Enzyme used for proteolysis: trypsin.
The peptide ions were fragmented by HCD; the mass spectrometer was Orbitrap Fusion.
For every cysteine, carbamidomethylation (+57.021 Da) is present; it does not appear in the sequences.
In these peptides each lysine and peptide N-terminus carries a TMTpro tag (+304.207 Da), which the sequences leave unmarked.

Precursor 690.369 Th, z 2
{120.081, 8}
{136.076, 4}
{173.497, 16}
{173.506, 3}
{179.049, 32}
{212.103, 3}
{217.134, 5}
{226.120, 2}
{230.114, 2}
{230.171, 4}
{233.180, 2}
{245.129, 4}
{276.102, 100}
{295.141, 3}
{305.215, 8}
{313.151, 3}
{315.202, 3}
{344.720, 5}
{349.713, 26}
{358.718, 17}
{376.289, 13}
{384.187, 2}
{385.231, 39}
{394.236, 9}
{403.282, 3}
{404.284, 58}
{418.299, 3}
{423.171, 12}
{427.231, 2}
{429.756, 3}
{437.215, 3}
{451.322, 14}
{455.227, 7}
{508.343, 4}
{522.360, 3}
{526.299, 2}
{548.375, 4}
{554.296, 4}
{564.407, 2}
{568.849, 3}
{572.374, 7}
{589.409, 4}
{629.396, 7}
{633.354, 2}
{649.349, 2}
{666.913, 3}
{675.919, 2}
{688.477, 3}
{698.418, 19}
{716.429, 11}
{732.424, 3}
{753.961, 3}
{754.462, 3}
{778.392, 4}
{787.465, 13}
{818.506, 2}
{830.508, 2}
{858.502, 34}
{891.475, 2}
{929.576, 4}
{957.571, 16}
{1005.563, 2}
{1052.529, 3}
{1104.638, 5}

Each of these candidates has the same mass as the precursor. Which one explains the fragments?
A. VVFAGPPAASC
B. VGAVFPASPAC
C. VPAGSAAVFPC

Answer C: VPAGSAAVFPC.

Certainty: confident
What each peak is: {"imm. F": 120.081, "y1": 179.049, "internal-SAA-H2O": 212.103, "internal-FP-CO": 217.134, "internal-PAG": 226.120, "internal-SAA": 230.114, "internal-FP": 245.129, "y2": 276.102, "whole tag": 305.215, "internal-PAGS": 313.151, "a1": 376.289, "internal-PAGSA": 384.187, "b1": 404.284, "y3": 423.171, "internal-PAGSAA": 455.227, "b3": 572.374, "b4": 629.396, "b5-H2O": 698.418, "b5": 716.429, "b6": 787.465, "a7": 830.508, "b7": 858.502, "a8": 929.576, "b8": 957.571, "b9": 1104.638}